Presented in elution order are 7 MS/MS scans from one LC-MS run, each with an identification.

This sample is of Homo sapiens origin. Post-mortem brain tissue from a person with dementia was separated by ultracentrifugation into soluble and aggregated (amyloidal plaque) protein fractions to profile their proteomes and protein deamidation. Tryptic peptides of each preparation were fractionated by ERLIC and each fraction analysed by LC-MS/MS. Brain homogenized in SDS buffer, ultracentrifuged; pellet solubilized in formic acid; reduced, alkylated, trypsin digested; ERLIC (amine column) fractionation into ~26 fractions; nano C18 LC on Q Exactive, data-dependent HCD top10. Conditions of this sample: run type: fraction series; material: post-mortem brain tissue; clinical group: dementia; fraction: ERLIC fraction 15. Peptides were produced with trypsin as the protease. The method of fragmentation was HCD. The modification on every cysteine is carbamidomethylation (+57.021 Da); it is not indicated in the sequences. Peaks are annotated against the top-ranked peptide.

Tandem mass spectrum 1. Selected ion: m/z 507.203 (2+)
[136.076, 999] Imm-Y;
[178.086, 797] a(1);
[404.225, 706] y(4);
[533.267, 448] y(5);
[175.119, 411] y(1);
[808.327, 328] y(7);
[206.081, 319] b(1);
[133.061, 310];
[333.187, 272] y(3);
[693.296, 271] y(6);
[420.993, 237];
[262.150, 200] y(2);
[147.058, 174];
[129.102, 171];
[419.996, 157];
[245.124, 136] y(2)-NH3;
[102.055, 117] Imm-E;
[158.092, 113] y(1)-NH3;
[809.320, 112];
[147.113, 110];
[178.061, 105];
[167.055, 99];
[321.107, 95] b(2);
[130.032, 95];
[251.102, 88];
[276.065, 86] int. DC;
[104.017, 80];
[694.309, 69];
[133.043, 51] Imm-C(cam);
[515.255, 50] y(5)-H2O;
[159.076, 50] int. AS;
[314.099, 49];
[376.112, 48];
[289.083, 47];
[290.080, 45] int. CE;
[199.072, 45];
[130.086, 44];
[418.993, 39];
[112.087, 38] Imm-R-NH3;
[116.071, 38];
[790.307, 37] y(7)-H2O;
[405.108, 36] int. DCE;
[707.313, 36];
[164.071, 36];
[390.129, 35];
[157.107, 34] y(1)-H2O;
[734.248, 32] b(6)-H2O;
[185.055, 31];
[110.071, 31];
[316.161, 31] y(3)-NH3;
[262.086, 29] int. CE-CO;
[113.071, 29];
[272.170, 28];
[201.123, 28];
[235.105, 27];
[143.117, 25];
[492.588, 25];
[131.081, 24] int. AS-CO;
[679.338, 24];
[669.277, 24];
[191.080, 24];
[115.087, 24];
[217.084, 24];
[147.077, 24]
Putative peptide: [+42.0106]-YDCEAASR
Confidence in the match: 0.99
Runners-up: none close
Modified residues: acetylation on the N-terminus | From protein: Neural cell adhesion molecule 2 (NCAM2, O15394)

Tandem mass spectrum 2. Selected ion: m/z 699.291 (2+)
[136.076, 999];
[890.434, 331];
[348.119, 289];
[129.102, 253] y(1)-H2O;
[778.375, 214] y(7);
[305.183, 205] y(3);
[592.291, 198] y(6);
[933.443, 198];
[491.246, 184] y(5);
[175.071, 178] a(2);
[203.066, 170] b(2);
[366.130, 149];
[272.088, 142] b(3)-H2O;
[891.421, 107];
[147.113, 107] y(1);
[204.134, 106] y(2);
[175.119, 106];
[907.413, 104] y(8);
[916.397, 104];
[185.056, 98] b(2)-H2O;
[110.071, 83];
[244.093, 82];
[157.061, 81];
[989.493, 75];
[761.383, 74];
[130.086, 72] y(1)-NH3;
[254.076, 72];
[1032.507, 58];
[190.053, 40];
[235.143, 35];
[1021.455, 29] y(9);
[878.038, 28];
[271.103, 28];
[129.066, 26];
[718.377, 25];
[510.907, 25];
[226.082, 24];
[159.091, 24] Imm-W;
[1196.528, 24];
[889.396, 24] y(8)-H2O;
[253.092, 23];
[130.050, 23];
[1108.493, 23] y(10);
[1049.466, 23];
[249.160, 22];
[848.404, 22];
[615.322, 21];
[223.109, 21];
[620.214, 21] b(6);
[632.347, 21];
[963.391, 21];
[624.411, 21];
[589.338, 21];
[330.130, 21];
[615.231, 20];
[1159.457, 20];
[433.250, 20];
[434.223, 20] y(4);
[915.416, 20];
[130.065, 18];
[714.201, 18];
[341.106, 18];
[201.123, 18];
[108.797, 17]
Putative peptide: N[+0.9840]SSSNEWTGETGK
Confidence in the match: 0.99
Runners-up: none close
Modified residues: deamidation on N1 | From protein: Rho guanine nucleotide exchange factor TIAM2 (TIAM2, Q8IVF5)

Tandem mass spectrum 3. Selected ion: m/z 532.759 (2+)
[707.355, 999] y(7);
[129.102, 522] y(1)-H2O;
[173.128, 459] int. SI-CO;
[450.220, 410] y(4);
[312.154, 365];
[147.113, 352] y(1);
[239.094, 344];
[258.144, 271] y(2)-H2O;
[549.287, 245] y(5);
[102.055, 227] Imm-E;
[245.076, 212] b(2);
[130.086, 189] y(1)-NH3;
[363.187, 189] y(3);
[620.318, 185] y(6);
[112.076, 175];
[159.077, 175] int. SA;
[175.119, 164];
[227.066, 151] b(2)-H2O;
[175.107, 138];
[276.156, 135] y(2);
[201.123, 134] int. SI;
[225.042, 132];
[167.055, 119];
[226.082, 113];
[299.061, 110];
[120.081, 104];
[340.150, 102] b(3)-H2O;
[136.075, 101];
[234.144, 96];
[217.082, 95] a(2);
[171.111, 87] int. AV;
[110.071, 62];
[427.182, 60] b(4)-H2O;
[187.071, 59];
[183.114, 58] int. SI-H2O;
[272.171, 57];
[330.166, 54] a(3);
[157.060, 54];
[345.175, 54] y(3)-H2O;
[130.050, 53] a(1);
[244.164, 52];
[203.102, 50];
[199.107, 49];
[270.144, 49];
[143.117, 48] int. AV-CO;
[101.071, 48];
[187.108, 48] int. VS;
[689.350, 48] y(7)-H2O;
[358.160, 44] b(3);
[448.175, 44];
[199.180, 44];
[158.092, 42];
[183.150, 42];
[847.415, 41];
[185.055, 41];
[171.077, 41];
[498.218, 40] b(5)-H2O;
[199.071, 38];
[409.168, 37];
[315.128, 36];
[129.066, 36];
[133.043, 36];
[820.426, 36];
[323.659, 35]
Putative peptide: [+42.0106]-DSISAVSSEK
Confidence in the match: 0.99
Runners-up: none close
Modified residues: acetylation on the N-terminus | From protein: Microtubule-associated protein 1B (MAP1B, P46821)

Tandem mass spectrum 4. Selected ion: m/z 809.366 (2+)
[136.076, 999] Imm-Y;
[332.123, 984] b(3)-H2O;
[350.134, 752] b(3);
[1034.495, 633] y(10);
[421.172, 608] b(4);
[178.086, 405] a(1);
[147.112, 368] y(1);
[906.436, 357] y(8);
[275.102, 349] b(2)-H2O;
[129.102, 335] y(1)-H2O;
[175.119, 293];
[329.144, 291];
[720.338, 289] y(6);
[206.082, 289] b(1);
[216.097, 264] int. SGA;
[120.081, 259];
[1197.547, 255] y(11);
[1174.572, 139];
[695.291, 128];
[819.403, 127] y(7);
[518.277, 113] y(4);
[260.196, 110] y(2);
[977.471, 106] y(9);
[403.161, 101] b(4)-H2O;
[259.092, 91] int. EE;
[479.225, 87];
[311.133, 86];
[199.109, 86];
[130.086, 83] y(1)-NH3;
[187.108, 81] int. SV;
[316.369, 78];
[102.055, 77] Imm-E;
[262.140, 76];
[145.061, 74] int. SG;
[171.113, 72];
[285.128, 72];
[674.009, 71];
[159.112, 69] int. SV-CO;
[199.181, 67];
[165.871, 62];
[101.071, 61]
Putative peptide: [+42.0106]-YSGAYGASVSDEELK
Confidence in the match: 0.99
Runners-up: none close
Modified residues: acetylation on the N-terminus | From protein: MICOS complex subunit MIC19 (CHCHD3, Q9NX63)

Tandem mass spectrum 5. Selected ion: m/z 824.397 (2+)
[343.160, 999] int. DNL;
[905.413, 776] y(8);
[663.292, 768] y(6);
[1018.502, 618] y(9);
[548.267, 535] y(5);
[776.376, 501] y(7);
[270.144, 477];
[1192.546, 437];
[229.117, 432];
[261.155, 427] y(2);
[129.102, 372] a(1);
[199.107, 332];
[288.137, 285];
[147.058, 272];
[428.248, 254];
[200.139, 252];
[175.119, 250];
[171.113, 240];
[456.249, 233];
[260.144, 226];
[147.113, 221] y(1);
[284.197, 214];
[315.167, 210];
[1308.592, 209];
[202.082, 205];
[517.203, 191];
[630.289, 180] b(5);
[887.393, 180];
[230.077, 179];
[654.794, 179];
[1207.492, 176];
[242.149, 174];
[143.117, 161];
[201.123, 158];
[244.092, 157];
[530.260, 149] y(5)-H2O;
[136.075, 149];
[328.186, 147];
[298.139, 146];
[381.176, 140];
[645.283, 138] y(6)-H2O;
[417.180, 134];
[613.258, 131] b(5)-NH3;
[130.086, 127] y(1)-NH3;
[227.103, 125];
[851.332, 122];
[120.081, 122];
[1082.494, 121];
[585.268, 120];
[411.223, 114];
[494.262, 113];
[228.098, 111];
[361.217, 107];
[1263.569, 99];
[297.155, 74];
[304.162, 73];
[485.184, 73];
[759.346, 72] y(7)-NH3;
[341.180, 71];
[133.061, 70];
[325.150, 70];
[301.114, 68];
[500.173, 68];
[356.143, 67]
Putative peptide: [+43.0058]-LDNLMLELDGTENK
Confidence in the match: 0.95
Runners-up: none close
Modified residues: carbamylation on the N-terminus | From protein: Gamma-enolase (ENO2, P09104)

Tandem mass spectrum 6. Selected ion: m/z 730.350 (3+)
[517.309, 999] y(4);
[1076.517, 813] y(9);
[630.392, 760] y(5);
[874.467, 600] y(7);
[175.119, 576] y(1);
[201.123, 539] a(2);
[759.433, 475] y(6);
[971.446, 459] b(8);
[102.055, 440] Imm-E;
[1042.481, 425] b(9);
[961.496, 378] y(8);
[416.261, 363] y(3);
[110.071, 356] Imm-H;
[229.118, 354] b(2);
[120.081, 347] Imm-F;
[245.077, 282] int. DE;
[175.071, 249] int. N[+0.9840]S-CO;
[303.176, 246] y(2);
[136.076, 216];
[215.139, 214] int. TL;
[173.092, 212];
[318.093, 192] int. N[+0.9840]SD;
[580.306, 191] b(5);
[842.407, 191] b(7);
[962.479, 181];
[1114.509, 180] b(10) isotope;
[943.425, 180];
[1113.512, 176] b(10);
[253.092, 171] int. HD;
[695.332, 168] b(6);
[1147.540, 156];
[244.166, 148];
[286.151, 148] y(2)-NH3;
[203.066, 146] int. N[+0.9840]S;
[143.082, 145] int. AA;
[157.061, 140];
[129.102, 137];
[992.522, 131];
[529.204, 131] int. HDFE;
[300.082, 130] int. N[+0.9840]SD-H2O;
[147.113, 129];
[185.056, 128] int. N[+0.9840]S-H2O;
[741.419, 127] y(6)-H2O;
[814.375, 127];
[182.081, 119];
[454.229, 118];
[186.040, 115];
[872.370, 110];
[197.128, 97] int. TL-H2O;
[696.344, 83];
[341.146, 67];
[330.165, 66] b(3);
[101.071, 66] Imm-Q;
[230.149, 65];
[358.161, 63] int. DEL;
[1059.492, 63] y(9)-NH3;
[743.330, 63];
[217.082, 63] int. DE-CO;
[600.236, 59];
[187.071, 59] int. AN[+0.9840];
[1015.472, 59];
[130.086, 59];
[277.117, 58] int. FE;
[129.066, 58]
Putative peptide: VETLHDFEAAN[+0.9840]SDELTLQR
Confidence in the match: 0.99
Runners-up: none close
Modified residues: deamidation on N11 | From protein: Amphiphysin (AMPH, P49418)

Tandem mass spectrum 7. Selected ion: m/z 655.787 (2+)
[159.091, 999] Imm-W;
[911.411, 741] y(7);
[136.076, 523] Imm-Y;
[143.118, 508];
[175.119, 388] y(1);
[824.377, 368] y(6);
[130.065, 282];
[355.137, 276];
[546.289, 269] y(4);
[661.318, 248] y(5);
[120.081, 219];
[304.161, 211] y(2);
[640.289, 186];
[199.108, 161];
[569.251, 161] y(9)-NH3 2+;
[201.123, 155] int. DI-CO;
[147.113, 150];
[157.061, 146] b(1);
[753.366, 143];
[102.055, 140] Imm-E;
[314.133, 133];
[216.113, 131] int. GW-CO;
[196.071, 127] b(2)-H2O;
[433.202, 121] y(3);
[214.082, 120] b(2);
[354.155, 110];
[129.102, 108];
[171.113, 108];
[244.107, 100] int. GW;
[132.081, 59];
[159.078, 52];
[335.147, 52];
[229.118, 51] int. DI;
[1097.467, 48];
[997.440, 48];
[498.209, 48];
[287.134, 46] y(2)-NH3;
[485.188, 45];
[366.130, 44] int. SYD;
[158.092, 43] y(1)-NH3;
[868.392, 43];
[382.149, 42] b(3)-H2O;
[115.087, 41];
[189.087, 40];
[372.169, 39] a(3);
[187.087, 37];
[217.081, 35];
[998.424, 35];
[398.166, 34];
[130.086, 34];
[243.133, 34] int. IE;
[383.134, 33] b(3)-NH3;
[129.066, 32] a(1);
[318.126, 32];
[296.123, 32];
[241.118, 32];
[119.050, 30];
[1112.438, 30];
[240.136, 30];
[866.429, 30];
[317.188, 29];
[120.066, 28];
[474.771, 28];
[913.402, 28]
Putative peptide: [+42.0106]-NGWSYDIEER
Confidence in the match: 0.99
Runners-up: none close
Modified residues: acetylation on the N-terminus | From protein: NADH dehydrogenase [ubiquinone] iron-sulfur protein 4, mitochondrial (NDUFS4, O43181)